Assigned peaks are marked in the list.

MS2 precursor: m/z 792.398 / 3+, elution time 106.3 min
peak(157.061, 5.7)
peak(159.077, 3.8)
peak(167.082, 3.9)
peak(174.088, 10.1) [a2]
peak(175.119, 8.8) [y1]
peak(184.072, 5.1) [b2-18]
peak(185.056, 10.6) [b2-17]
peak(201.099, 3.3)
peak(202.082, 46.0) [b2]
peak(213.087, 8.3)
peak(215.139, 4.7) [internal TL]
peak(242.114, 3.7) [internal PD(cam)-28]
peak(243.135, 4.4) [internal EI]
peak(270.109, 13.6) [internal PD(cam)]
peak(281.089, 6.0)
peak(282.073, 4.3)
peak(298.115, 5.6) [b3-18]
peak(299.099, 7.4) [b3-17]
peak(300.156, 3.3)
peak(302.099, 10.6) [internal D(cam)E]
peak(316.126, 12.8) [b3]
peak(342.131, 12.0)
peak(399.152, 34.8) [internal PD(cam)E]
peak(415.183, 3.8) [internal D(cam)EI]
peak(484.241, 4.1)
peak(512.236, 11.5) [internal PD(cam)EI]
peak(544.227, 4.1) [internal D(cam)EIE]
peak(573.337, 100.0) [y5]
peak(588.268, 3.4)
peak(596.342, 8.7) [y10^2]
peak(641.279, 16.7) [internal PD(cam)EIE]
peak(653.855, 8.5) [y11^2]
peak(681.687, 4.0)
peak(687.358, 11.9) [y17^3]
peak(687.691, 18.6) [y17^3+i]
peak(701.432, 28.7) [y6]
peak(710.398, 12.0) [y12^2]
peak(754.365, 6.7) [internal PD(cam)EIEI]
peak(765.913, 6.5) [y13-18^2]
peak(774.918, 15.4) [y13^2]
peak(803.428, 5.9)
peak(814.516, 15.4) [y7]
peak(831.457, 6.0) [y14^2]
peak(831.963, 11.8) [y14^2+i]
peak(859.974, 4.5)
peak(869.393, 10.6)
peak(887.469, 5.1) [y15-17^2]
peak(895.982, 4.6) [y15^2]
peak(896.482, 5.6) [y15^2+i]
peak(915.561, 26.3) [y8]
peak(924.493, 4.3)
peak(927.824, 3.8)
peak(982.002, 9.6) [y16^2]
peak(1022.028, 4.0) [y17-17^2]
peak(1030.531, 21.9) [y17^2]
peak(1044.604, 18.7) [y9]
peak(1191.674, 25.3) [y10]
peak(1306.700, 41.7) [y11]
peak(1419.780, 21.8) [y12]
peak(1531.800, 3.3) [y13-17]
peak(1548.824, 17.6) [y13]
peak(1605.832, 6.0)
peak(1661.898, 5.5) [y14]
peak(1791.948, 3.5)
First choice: NSNPD(cam)EIEIDFETLKPSTLR (doubtful, 35%); alternatively NSNPDE(cam)IEIDFETLKPSTLR (doubtful, 35%); alternatively none of these (doubtful, 30%)
Precursor neutral mass: 2374.172 Da

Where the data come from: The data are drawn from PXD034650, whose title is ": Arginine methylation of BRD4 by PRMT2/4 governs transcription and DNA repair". In terms of species, the sample is from Homo sapiens. Recorded for this sample: strain: HEK293T; material: Myc-BRD4 immunoprecipitate gel band; genotype: overexpression of Myc-BRD4. Digest: trypsin. The fragmentation method was HCD, and the measurements were made on Orbitrap Fusion Lumos.